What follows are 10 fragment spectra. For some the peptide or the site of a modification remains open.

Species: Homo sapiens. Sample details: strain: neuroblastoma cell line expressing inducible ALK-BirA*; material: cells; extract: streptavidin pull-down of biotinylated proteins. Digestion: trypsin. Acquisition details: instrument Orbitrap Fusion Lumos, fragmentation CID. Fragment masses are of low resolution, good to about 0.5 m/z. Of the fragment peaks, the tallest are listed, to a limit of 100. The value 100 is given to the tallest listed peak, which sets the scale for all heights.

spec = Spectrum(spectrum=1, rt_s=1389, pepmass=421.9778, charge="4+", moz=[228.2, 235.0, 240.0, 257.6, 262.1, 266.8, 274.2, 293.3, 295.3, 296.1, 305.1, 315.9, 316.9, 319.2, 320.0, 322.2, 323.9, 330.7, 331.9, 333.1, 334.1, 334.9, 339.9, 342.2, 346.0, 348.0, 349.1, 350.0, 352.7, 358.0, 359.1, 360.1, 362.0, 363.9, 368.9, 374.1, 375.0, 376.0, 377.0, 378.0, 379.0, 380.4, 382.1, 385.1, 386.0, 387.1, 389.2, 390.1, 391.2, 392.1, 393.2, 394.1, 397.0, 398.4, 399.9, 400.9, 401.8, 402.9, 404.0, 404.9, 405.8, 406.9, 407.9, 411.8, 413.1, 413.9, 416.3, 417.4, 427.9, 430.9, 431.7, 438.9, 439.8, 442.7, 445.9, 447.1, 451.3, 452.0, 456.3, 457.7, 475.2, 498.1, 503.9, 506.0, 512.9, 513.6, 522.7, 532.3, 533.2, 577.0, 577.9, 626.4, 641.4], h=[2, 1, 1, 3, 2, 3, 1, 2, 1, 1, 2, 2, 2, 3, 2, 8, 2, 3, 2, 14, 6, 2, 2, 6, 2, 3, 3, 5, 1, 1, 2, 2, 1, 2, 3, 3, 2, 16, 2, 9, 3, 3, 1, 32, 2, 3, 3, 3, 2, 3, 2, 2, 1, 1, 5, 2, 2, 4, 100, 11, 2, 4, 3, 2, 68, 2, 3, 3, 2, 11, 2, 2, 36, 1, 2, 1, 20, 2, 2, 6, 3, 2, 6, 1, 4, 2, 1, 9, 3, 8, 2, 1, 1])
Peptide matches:
  [TMTpro]-HAHSSSLQQAASR isolated at M+1 (almost certain)
Matched peaks: [(333.1, "y3"), (385.1, "b8(3+)"), (404.0, "y4"), (404.9, "y4 13C"), (413.1, "b5(2+)"), (430.9, "y8(2+)"), (451.3, "b10(3+)"), (532.3, "y5"), (533.2, "y5 13C"), (577.0, "b8(2+)")]

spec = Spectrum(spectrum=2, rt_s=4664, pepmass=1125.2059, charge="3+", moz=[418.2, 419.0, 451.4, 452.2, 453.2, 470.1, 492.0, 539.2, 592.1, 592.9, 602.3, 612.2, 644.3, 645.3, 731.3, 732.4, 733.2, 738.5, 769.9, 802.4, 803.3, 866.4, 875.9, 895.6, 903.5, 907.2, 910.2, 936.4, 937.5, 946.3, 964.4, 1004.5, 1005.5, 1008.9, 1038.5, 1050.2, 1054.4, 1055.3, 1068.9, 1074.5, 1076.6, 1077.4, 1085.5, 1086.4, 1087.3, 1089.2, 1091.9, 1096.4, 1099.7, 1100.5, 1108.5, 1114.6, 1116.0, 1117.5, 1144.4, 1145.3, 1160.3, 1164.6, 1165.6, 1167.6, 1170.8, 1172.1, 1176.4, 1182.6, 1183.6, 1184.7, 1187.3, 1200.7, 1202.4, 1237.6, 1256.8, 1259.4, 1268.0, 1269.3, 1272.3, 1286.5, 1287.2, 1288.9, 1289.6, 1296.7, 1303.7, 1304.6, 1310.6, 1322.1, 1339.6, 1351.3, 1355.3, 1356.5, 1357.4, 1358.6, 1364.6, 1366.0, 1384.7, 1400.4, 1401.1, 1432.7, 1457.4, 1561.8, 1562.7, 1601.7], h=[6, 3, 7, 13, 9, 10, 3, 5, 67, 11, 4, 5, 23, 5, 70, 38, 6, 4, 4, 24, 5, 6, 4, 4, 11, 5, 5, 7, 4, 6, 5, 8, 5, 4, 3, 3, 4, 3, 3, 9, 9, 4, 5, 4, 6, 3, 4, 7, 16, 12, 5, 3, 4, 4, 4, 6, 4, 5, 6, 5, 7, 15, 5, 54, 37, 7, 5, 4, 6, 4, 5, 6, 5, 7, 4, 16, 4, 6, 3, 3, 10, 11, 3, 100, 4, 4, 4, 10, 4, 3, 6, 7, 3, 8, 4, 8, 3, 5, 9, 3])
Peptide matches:
  [TMTpro]-LALDGETLGEEEQ[Deamidated]EDEQPPWASPSPTSR (about even)
  [TMTpro]-LALDGETLGEEEQEDEQPPWASPSPTSR isolated at M+1 (less likely)
  [TMTpro]-LALDGETLGEEEQEDEQ[Deamidated]PPWASPSPTSR (less likely)
Matched peaks for the leading candidate: [(418.2, "b1"), (452.2, "b6(2+)"), (592.1, "y11(2+)"), (602.3, "b3"), (644.3, "y6"), (645.3, "y6 13C"), (731.3, "y7"), (732.4, "y7 13C"), (802.4, "y8"), (803.3, "y8 13C"), (903.5, "b6"), (1004.5, "b7"), (1005.5, "b7 13C"), (1085.5, "y10"), (1086.4, "y10 13C"), (1099.7, "b8-H2O"), (1164.6, "y11-H2O"), (1182.6, "y11"), (1183.6, "y11 13C"), (1286.5, "b20(2+)"), (1303.7, "b10"), (1310.6, "y12"), (1322.1, "b21(2+)"), (1356.5, "b22-H2O(2+)"), (1432.7, "b11"), (1561.8, "b12")]

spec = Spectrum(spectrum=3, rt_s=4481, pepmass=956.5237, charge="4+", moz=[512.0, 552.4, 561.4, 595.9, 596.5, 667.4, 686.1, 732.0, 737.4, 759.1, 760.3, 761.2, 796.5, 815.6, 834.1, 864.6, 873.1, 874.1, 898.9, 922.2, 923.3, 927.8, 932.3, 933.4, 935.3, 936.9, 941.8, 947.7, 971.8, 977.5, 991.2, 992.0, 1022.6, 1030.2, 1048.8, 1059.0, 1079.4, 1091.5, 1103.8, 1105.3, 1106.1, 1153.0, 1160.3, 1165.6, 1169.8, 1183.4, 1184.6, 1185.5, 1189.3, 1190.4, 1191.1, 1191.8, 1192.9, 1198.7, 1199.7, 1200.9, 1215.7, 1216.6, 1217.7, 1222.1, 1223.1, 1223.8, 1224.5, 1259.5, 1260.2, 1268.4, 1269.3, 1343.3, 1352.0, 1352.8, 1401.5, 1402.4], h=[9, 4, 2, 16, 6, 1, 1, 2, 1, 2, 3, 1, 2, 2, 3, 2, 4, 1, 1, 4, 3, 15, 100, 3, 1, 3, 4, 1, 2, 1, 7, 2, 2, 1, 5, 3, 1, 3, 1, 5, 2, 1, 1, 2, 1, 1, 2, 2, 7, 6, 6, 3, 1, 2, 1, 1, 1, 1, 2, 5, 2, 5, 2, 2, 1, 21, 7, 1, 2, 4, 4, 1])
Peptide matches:
  [TMTpro]-K[TMTpro]LGDVS[Phospho]PTQIDVSQFGSFK[TMTpro]EDTK[TMTpro] (almost certain)
Matched peaks: [(512.0, "b4(2+)"), (552.4, "y2"), (561.4, "b5(2+)"), (595.9, "b6-H3PO4(2+)"), (759.1, "b9-H3PO4(2+)"), (834.1, "y9(2+)"), (864.6, "b10(2+)"), (873.1, "b11-H3PO4(2+)"), (922.2, "b11(2+)"), (932.3, "precursor-H3PO4(4+)"), (941.8, "y11(2+)"), (991.2, "y12(2+)"), (1048.8, "y13(2+)"), (1105.3, "y14(2+)"), (1268.4, "y17(2+)"), (1401.5, "y19(2+)")]

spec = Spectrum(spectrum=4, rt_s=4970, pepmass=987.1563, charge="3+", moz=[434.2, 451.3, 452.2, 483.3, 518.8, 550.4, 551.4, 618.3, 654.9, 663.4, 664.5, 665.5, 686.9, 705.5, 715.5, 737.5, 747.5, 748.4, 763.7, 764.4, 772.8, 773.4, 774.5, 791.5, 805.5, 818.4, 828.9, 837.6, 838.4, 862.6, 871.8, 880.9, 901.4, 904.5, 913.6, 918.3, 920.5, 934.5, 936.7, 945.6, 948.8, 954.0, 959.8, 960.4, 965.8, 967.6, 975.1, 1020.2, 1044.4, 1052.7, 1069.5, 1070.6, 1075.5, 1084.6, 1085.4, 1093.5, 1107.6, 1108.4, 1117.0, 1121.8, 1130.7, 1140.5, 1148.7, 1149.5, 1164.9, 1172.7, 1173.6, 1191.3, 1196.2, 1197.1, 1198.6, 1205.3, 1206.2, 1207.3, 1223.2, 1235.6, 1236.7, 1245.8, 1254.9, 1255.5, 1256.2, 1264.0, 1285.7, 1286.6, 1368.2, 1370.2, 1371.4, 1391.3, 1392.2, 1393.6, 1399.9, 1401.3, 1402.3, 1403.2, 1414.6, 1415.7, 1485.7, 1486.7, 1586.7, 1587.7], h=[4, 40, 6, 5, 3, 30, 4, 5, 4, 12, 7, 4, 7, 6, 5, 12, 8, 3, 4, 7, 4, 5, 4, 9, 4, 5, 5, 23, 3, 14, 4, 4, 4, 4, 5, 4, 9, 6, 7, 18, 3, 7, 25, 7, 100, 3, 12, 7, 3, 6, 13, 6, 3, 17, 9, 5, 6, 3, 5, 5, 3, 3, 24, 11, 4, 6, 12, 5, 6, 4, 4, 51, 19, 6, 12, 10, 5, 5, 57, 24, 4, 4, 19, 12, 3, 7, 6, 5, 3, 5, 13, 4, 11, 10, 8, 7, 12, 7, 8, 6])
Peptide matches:
  [TMTpro]-ELAEAM[Oxidation]AAQHTAESEC[Methylthio]EQLVK[TMTpro] isolated at M+1 (almost certain)
Matched peaks: [(434.2, "b1"), (451.3, "y1"), (452.2, "y1 13C"), (550.4, "y2"), (551.4, "y2 13C"), (663.4, "y3"), (664.5, "y3 13C"), (686.9, "b10(2+)"), (737.5, "b11(2+)"), (747.5, "b4"), (748.4, "b4 13C"), (791.5, "y4"), (818.4, "b5"), (837.6, "b13(2+)"), (862.6, "y12(2+)"), (880.9, "b14(2+)"), (920.5, "y5"), (945.6, "b15(2+)"), (1069.5, "y6"), (1070.6, "y6 13C"), (1084.6, "b17(2+)"), (1107.6, "b8"), (1108.4, "b8 13C"), (1148.7, "b18(2+)"), (1198.6, "y7"), (1205.3, "b19(2+)"), (1235.6, "b9"), (1236.7, "b9 13C"), (1254.9, "b20(2+)"), (1285.7, "y8"), (1286.6, "y8 13C"), (1414.6, "y9"), (1415.7, "y9 13C"), (1485.7, "y10"), (1486.7, "y10 13C"), (1586.7, "y11"), (1587.7, "y11 13C")]

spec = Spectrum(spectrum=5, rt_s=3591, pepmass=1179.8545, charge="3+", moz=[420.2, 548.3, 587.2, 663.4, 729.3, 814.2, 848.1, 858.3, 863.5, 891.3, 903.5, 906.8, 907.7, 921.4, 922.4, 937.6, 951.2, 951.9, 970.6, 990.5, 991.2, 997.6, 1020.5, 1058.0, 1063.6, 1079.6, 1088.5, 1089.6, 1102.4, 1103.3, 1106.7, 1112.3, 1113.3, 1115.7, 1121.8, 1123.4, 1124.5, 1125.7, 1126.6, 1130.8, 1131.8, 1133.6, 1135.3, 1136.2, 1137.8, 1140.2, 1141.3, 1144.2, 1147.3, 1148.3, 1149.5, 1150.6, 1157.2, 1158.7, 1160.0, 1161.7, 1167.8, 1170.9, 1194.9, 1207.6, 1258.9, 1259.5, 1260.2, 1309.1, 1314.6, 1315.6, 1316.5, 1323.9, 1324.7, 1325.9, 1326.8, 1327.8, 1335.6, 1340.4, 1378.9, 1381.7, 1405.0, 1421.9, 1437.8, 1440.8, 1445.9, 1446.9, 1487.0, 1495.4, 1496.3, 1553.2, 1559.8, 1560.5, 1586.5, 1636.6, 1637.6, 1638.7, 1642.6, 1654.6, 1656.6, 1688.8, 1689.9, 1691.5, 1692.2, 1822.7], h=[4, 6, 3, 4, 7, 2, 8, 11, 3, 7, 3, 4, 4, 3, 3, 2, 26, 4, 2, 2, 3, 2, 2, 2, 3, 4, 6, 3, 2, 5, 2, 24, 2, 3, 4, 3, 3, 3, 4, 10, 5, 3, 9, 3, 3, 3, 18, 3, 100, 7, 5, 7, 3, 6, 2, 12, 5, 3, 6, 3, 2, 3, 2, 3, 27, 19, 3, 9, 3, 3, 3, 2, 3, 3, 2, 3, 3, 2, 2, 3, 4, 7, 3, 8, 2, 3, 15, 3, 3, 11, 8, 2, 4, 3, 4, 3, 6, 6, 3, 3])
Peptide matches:
  [TMTpro]-DGAVEDEEGEGEDGEERDPETEEPLWASR isolated at M+1 (almost certain)
Matched peaks: [(420.2, "b1"), (548.3, "b3"), (729.3, "y6"), (858.3, "y7 or y14(2+)"), (891.3, "b6"), (951.2, "y16(2+)"), (1088.5, "y9"), (1089.6, "y9 13C"), (1112.3, "b18(2+)"), (1314.6, "y11"), (1315.6, "y11 13C"), (1323.9, "y23(2+)"), (1335.6, "b10"), (1636.6, "b13"), (1637.6, "b13 13C"), (1822.7, "b15")]

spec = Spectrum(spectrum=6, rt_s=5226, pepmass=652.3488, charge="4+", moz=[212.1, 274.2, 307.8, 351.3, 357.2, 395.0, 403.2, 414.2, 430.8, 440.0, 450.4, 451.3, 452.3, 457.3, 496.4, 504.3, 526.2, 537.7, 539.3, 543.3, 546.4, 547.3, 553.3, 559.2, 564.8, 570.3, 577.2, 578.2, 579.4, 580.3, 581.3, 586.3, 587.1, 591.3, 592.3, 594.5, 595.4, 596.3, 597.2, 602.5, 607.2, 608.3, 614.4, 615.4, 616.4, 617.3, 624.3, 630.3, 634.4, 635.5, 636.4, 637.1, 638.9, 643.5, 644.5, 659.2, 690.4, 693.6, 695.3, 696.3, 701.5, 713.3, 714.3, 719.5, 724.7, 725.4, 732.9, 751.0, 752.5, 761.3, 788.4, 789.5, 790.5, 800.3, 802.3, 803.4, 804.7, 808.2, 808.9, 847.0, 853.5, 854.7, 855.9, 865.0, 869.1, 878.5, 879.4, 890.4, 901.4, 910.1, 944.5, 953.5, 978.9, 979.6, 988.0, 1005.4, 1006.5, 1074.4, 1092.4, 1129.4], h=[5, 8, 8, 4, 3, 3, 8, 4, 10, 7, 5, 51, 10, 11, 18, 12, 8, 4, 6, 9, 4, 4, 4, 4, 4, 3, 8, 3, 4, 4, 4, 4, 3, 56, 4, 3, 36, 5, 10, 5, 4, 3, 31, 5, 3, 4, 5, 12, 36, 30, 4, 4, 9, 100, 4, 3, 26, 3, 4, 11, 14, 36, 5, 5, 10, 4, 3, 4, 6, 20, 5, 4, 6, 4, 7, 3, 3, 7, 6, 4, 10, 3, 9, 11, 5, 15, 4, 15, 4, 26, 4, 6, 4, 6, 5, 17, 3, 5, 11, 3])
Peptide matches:
  [TMTpro]-ELTTEIDN[Deamidated]NIEQISSYK[TMTpro] (about even)
  [TMTpro]-ELTTEIDNN[Deamidated]IEQISSYK[TMTpro] (about even)
Localization is not certain.
Matched peaks for the leading candidate: [(274.2, "b2(2+)"), (451.3, "y1"), (452.3, "y1 13C"), (496.4, "b6(2+)"), (597.2, "y2-NH3"), (614.4, "y2"), (615.4, "y2 13C"), (630.3, "b3-H2O"), (701.5, "y3"), (724.7, "b10(2+)"), (788.4, "y4"), (853.5, "b12(2+)"), (855.9, "y12-H2O(2+)"), (865.0, "y12(2+)"), (878.5, "b5"), (879.4, "b5 13C"), (910.1, "b13(2+)")]

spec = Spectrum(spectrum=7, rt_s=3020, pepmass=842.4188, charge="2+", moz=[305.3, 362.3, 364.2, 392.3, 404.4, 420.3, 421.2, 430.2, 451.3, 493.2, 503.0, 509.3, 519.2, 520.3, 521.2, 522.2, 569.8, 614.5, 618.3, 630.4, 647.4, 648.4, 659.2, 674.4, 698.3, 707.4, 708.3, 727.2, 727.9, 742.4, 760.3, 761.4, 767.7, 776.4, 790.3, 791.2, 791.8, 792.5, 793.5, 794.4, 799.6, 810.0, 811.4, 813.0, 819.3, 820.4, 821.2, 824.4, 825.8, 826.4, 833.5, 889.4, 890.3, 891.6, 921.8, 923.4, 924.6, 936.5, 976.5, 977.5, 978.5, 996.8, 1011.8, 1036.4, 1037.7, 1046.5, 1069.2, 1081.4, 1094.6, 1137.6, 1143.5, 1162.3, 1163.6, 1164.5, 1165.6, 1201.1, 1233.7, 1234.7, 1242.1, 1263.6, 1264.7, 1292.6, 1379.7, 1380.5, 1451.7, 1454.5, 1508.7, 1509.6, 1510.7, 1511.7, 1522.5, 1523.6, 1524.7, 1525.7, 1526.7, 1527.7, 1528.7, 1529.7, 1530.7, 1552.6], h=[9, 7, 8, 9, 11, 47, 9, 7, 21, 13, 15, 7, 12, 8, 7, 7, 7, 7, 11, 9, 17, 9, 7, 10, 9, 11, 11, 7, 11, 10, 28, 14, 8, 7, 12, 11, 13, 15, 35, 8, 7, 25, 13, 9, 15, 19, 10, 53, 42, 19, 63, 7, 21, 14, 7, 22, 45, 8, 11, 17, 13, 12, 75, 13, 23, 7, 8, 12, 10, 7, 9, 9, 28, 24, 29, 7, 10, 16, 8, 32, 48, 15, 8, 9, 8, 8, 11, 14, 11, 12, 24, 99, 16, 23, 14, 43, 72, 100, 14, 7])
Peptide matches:
  [TMTpro]-SEWSELQSQER isolated at M+1 (highly likely)
Matched peaks: [(364.2, "a1"), (392.3, "b1"), (493.2, "a2"), (519.2, "y4"), (647.4, "y5"), (648.4, "y5 13C"), (707.4, "b3"), (760.3, "y6"), (761.4, "y6 13C"), (776.4, "b4-H2O"), (889.4, "y7"), (923.4, "b5"), (976.5, "y8"), (1036.4, "b6"), (1162.3, "y9"), (1233.7, "b8-H2O"), (1379.7, "b9"), (1508.7, "b10")]

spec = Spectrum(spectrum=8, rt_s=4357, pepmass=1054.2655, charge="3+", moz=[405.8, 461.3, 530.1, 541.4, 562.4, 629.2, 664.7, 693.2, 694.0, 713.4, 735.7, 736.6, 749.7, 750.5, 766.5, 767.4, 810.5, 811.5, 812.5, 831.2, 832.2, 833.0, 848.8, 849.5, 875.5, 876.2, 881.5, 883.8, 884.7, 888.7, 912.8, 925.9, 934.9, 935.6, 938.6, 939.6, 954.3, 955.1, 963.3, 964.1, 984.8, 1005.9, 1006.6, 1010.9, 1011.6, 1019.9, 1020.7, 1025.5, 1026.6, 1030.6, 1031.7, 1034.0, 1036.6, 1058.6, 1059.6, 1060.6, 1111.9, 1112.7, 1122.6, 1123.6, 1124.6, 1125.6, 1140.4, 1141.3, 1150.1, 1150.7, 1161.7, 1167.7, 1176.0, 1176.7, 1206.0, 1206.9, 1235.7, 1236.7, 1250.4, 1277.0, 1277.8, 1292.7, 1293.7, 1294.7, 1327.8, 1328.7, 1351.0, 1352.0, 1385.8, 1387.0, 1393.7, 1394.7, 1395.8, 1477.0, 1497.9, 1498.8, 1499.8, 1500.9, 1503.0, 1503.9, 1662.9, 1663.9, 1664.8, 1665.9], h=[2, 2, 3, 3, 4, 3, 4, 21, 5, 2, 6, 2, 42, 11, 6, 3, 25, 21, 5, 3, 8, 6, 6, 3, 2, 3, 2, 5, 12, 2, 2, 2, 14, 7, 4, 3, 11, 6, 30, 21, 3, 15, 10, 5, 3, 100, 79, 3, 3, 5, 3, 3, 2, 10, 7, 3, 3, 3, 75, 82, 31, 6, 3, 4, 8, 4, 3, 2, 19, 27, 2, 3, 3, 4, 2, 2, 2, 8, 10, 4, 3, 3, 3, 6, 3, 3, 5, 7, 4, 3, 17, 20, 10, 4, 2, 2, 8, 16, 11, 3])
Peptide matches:
  [TMTpro]-RPASTAGLPTAGLPTATGLPSGAPPGVATIR isolated at M+1 (almost certain)
Matched peaks: [(461.3, "b1"), (693.2, "b12(2+)"), (713.4, "y7"), (749.7, "b13(2+)"), (810.5, "y8"), (832.2, "y18(2+)"), (881.5, "y9"), (934.9, "b17(2+)"), (938.6, "y10"), (954.3, "b18-H2O(2+)"), (963.3, "b18(2+)"), (1019.9, "b19(2+)"), (1025.5, "y11"), (1058.6, "b8"), (1059.6, "b8 13C"), (1122.6, "y12"), (1176.0, "b23(2+)"), (1235.7, "y13"), (1292.7, "y14"), (1327.8, "b11"), (1393.7, "y15"), (1497.9, "b13"), (1662.9, "y18")]

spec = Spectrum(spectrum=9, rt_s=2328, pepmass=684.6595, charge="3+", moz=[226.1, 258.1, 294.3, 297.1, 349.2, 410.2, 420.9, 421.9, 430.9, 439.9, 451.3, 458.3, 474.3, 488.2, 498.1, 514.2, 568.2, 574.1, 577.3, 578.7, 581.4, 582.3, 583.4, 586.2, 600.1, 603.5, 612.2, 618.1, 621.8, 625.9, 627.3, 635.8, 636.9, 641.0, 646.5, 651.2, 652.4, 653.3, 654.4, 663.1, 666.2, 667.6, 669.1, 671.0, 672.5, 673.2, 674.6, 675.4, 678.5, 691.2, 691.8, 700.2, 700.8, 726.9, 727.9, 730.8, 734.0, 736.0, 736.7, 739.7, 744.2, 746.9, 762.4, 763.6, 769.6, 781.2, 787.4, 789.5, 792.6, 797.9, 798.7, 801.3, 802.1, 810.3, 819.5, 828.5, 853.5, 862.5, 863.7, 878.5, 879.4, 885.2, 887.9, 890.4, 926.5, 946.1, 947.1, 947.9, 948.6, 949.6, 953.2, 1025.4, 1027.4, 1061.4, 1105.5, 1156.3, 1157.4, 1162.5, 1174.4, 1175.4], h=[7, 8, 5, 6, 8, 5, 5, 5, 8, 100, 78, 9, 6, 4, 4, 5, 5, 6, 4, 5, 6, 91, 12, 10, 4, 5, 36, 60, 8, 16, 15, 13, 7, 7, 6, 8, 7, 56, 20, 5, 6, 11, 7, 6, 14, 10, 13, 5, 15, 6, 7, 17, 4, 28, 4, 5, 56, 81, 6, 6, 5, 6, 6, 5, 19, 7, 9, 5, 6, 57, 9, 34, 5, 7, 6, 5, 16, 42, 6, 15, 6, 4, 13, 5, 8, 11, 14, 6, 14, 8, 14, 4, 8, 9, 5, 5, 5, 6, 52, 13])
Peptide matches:
  SLQEGATGGHSC[Methylthio]PQAMK[TMTpro] (almost certain)
Matched peaks: [(439.9, "y5(2+)"), (451.3, "y1"), (458.3, "b4"), (568.2, "b6-H2O"), (582.3, "y2"), (583.4, "y2 13C"), (586.2, "b6"), (618.1, "y15(3+)"), (627.3, "b13-H2O(2+)"), (653.3, "y3"), (654.4, "y3 13C"), (700.2, "b14(2+)"), (726.9, "b15-H2O(2+)"), (734.0, "y11(2+)"), (736.0, "b15(2+)"), (769.6, "y12(2+)"), (797.9, "y13(2+)"), (801.3, "b9 or b16(2+)"), (853.5, "y14-H2O(2+)"), (862.5, "y14(2+)"), (878.5, "y5"), (879.4, "y5 13C"), (926.5, "y15(2+)"), (1025.4, "b11"), (1027.4, "y6"), (1174.4, "b12"), (1175.4, "b12 13C")]

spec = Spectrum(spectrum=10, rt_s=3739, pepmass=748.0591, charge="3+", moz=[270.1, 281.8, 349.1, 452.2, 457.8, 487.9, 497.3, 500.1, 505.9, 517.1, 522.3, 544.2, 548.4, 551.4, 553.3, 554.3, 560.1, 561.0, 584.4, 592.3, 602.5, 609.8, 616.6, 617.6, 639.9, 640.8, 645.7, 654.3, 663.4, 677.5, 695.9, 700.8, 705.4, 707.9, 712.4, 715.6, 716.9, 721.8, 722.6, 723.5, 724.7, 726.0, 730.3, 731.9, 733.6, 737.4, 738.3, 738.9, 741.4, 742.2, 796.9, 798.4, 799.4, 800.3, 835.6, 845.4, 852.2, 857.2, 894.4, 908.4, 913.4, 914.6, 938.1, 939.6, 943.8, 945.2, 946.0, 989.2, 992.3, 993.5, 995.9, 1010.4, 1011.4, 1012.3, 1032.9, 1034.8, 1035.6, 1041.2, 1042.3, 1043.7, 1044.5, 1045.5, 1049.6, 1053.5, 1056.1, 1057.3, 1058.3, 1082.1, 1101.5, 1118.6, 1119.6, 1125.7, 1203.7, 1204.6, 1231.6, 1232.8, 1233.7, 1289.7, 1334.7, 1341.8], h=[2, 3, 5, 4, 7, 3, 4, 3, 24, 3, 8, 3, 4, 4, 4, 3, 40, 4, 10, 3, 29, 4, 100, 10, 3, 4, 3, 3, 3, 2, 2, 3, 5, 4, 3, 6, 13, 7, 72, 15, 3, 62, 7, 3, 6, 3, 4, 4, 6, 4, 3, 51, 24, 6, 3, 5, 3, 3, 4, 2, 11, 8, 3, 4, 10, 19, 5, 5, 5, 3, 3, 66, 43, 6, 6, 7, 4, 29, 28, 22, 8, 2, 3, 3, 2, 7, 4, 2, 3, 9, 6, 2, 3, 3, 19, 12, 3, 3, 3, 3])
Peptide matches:
  [TMTpro]-REPLNFGIPDGSTGFSSR isolated at M+1 (almost certain)
Matched peaks: [(349.1, "y3"), (505.9, "y10(2+)"), (560.1, "b7(2+)"), (616.6, "b8(2+)"), (654.3, "y6"), (722.6, "b10(2+)"), (741.4, "y7"), (798.4, "y8"), (799.4, "y8 13C"), (913.4, "y9"), (1010.4, "y10"), (1011.4, "y10 13C"), (1118.6, "b7"), (1119.6, "b7 13C"), (1231.6, "b8"), (1232.8, "b8 13C")]